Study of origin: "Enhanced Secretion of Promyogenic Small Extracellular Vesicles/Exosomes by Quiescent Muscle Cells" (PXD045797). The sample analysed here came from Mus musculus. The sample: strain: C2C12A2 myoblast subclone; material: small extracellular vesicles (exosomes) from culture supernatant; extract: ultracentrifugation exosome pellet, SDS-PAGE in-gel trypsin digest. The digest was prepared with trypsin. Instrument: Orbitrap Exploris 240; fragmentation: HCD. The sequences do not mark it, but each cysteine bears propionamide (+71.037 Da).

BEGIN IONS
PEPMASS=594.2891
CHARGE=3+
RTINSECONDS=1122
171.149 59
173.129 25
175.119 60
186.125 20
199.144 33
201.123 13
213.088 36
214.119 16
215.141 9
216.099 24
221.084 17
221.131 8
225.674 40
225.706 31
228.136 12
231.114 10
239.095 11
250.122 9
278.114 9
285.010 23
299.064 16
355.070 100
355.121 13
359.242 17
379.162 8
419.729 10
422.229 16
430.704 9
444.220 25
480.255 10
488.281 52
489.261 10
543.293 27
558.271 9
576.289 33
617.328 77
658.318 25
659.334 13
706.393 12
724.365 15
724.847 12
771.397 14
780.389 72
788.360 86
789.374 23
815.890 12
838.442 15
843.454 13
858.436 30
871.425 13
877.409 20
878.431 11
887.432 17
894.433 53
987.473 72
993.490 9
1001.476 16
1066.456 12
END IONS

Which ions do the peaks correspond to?
y1 at 175.119, y3 at 359.242, b8++ at 444.220, y4 at 488.281, b5-H2O at 558.271, b5 at 576.289, y5 at 617.328, b7-CH4SO at 724.365, y6 at 780.389, b7 at 788.360, y7-NH3 at 877.409, b8 at 887.432, y7 at 894.433, y8 at 993.490, b9 at 1001.476

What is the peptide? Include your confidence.
KM[+15.9949]NVSPDVNYEELAR
Posterior probability: 0.99
Runners-up: nothing close
Probable second peptide in the scan: VVESLDVGPDR (2+, m/z 593.31): b2 at 199.144, y5 at 543.293, y6 at 658.318, y7 at 771.397, y8 at 858.436, y9 at 987.473